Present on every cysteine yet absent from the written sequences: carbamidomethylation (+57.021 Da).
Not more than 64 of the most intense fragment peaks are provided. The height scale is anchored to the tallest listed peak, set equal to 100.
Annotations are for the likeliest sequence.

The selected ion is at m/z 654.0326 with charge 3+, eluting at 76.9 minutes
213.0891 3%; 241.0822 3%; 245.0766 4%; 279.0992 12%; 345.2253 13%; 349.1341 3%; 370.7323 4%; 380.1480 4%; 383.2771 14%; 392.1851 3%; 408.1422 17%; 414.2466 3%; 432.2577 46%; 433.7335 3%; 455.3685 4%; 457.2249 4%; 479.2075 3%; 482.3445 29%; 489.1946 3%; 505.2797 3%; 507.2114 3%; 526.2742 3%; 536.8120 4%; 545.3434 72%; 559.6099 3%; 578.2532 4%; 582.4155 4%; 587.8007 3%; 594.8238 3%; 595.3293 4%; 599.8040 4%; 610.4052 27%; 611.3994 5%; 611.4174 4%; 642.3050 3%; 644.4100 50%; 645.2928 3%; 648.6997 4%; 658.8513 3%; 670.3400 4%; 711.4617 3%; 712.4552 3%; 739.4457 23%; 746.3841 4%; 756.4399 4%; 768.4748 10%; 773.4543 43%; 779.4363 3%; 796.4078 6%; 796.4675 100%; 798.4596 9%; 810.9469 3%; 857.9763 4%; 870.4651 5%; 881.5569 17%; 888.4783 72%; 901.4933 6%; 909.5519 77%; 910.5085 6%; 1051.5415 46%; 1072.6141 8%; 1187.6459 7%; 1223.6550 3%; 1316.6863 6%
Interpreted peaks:
345.2253  y3+ +GLR
432.2577  y4+ +S
545.3434  y5+ +L
644.4100  y6+ +V
773.4543  y7+ +Q(+0.98)
888.4783  y8+ +D
1051.5415  y9+ +Y
526.2742  y9++
383.2771  b3+ +RLI
482.3445  b4+ +V
610.4052  b5+ +Q
739.4457  b6+ +E
796.4675  b7+ +G
909.5519  b8+ +I
1072.6141  b9+ +Y
536.8120  b9++
1187.6459  b10+ +D
1316.6863  b11+ +Q(+0.98)
658.8513  b11++
414.2466  y4-H2O+
870.4651  y8-H2O+
779.4363  b7-NH3+
768.4748  a7+
881.5569  a8+
245.0766  int(DQ(+0.98))
279.0992  int(YD)
392.1851  int(IYD)
408.1422  int(YDQ(+0.98))
507.2114  int(YDQ(+0.98)V)
What it could be:
1. RLIVQEGIYDQ(+0.98)VLSGLR - 0.99
Modified residues: deamidation on Q11
Theoretical neutral mass: 1959.0789 Da
Mass error: -1.5 ppm
Share of listed intensity explained: 84%
Bonds covered: 12 of 16
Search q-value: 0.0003
Residues the ladder does not order: R1-I3, G15-R17

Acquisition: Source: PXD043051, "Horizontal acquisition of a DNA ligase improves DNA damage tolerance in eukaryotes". The origin of the sample is Adineta vaga. The sample: material: whole animal soluble protein extract. Proteolytic enzyme: trypsin. Data acquired on timsTOF Pro.